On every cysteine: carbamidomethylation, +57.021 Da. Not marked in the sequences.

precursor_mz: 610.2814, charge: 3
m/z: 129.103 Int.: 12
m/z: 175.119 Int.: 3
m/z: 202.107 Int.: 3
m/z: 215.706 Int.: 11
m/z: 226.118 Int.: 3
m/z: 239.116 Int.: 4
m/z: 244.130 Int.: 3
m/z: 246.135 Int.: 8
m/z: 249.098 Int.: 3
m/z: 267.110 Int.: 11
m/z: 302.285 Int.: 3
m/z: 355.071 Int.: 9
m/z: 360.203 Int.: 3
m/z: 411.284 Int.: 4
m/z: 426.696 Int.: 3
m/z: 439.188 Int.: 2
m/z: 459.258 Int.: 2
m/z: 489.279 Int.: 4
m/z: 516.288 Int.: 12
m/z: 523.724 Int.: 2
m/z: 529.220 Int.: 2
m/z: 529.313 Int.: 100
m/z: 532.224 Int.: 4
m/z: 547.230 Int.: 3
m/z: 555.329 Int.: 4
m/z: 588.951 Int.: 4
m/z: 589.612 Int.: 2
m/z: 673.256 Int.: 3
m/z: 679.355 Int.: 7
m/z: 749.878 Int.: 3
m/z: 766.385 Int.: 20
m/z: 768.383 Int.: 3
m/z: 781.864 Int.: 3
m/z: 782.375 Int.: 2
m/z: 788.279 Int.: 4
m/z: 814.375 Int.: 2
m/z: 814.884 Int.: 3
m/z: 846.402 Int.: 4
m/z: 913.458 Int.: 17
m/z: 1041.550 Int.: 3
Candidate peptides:
* HETASM(ox)DKFSYGVANR (secure)
PTMs: oxidation on M6
Precursor error: +0.8 ppm
Bonds covered: 11 of 15
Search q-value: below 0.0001
Residues the ladder does not order: T3-A4, S5-M6, G12-V13, A14-N15
Fragment annotation:
m/z: 129.103 Int.: 12 <?>
m/z: 175.119 Int.: 3 <y1>
m/z: 202.107 Int.: 3 <?>
m/z: 215.706 Int.: 11 <?>
m/z: 226.118 Int.: 3 <?>
m/z: 239.116 Int.: 4 <a2>
m/z: 244.130 Int.: 3 <?>
m/z: 246.135 Int.: 8 <?>
m/z: 249.098 Int.: 3 <b2-H2O>
m/z: 267.110 Int.: 11 <b2>
m/z: 302.285 Int.: 3 <?>
m/z: 355.071 Int.: 9 <?>
m/z: 360.203 Int.: 3 <y3>
m/z: 411.284 Int.: 4 <?>
m/z: 426.696 Int.: 3 <?>
m/z: 439.188 Int.: 2 <b4>
m/z: 459.258 Int.: 2 <?>
m/z: 489.279 Int.: 4 <?>
m/z: 516.288 Int.: 12 <y5>
m/z: 523.724 Int.: 2 <b9-NH3++>
m/z: 529.220 Int.: 2 <?>
m/z: 529.313 Int.: 100 <?>
m/z: 532.224 Int.: 4 <b9++>
m/z: 547.230 Int.: 3 <?>
m/z: 555.329 Int.: 4 <?>
m/z: 588.951 Int.: 4 <precursor-CH4SO+++>
m/z: 589.612 Int.: 2 <?>
m/z: 673.256 Int.: 3 <b6>
m/z: 679.355 Int.: 7 <y6>
m/z: 749.878 Int.: 3 <?>
m/z: 766.385 Int.: 20 <y7>
m/z: 768.383 Int.: 3 <?>
m/z: 781.864 Int.: 3 <y14++>
m/z: 782.375 Int.: 2 <?>
m/z: 788.279 Int.: 4 <b7>
m/z: 814.375 Int.: 2 <?>
m/z: 814.884 Int.: 3 <?>
m/z: 846.402 Int.: 4 <y15++>
m/z: 913.458 Int.: 17 <y8>
m/z: 1041.550 Int.: 3 <y9>

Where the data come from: The sample was taken from Ectocarpus siliculosus. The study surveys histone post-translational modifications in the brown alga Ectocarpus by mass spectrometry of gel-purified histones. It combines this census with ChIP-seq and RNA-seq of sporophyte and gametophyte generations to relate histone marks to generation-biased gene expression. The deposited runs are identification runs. Recorded for this sample: strain: Ec32; material: histones from isolated nuclei; extract: acid-extracted histones, SDS-PAGE gel band, protease digest. Peptides were generated by digestion with trypsin. Spectra from Q Exactive HF-X, fragmentation method HCD.